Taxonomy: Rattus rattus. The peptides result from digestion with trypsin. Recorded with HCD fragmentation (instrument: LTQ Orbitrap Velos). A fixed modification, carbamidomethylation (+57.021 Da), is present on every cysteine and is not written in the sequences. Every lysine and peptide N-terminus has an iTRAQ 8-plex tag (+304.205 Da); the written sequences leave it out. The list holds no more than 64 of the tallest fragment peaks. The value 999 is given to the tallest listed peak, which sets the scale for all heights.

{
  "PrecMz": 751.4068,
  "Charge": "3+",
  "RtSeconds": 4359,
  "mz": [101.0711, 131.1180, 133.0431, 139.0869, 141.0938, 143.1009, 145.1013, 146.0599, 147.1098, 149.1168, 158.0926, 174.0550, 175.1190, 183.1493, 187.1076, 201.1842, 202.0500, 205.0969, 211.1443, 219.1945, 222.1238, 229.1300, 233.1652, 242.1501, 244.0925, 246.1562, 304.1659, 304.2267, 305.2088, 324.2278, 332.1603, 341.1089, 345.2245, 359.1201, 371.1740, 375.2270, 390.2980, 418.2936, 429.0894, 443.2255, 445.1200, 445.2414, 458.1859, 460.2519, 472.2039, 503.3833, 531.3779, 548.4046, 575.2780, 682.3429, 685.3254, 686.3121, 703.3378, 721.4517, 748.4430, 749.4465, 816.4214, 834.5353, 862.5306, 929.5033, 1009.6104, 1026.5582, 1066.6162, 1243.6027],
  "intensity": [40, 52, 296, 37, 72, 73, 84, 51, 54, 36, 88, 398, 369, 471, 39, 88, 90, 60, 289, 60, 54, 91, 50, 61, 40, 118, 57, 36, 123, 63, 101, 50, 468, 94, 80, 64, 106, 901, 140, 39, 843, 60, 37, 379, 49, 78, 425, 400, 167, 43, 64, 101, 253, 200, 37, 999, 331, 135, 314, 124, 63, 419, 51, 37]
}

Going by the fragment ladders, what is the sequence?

The uncharged mass of the precursor at m/z 751.4068 (3+) is 2251.199 Da.

y ions read from the C-terminal end; the starting point is water plus a proton (19.018):
y1 175.1190: +156.1012 = R
y2 246.1562: +71.0372 = A
y3 345.2245: +99.0683 = V
y4 460.2519: +115.0274 = D
y5 575.2780: +115.0261 = D
y6 703.3378: +128.0598 = Q
y7 816.4214: +113.0836 = L/I
y8 929.5033: +113.0819 = L/I
y9 1026.5582: +97.0549 = P
y11 1243.6027: +217.0445 = tentatively C(+57.02) + G, order unknown
Remaining mass between the last y ion and MH+: 1008.60 = a stretch that the mass alone does not identify

The b ions, taken from the N-terminus, build up from a proton (1.007):
b1 418.2936: +417.2863 = L/I with the terminal +304.21
b2 531.3779: +113.0843 = L/I
b 749.4465: +218.0686 = tentatively A + M(+15.99), or M + S, order unknown
b 862.5306: +113.0841 = L/I
b 1009.6104: +147.0798 = F
b 1066.6162: +57.0058 = G

From b 1066.6162, y 1026.5582 and the neutral mass: 160.04 = C(+57.02)

Result: LL[gap 218.0686]LFGCPLLQDDVAR, incomplete where a mass is shown. L = Leu or Ile.

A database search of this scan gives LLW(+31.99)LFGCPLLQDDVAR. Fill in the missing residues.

W(+31.99) accounts for the 218.0686 gap (calc. 218.069).
Peptide mass: 2251.198 Da (calculated).

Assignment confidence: 90%
Fragment assignments: 175.1190 = y1, 246.1562 = y2, 345.2245 = y3, 460.2519 = y4, 575.2780 = y5, 703.3378 = y6, 816.4214 = y7, 929.5033 = y8, 1026.5582 = y9, 1243.6027 = y11, 418.2936 = b1, 531.3779 = b2, 749.4465 = b3, 862.5306 = b4, 1009.6104 = b5, 1066.6162 = b6, 158.0926 = y1-NH3, 229.1300 = y2-NH3, 443.2255 = y4-NH3, 685.3254 = y6-H2O, 686.3121 = y6-NH3, 390.2980 = a1, 503.3833 = a2, 721.4517 = a3, 834.5353 = a4, 183.1493 = PL-CO internal, 205.0969 = FG internal, 211.1443 = PL internal, 242.1501 = LQ internal, 244.0925 = QD internal, 304.1659 = LW(+31.99)-CO internal, 324.2278 = PLL internal, 332.1603 = LW(+31.99) internal, 359.1201 = QDD internal, 371.1740 = CPL internal, 445.2414 = LW(+31.99)L internal, 458.1859 = QDDV internal, 472.2039 = LQDD internal, 682.3429 = PLLQDD internal, 101.0711 = Q immonium, 133.0431 = C(cam) immonium, 305.2088 = intact tag